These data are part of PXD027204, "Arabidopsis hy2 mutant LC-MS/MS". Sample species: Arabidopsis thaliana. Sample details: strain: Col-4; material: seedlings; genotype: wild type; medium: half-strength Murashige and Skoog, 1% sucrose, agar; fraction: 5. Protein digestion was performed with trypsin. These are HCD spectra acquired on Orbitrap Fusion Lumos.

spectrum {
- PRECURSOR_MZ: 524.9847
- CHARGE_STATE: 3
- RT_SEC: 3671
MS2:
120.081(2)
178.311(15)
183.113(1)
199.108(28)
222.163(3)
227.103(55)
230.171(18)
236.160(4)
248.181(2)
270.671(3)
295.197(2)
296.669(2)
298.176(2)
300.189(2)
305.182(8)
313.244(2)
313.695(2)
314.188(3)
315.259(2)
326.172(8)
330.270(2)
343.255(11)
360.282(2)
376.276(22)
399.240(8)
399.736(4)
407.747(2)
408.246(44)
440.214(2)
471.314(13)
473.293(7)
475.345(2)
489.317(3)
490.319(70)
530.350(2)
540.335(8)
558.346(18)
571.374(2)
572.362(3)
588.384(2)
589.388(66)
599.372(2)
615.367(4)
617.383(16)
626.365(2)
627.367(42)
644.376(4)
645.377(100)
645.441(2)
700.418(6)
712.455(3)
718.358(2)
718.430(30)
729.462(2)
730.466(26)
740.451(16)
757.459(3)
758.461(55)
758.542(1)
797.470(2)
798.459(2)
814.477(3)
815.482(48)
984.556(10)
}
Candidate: [TMT6plex]-LQSSIPEVNK[TMT6plex] 50%; alternatively [TMT6plex]-LQSSLPEVNK[TMT6plex] 50%
Precursor neutral mass: 1571.932 Da
What each peak is (first sequence):
645.377,b4
490.319,y2
589.388,y3
758.461,b5
227.103,int PE
815.482,y5
408.246,y5^2
627.367,b4-H2O
718.430,y4
199.108,int PE-CO
730.466,a5
376.276,y1
230.171,whole tag
558.346,b3
740.451,b5-H2O
617.383,a4
471.314,b2
343.255,b1
984.556,b7
540.335,b3-H2O
326.172,int PEV
399.240,y5-H2O^2
473.293,y2-NH3
700.418,y4-H2O
399.736,y5-NH3^2
572.362,y3-NH3
798.459,y5-NH3
315.259,a1
530.350,a3
298.176,int SIP
440.214,int PEVN
295.197,y3^2
571.374,y3-H2O
797.470,y5-H2O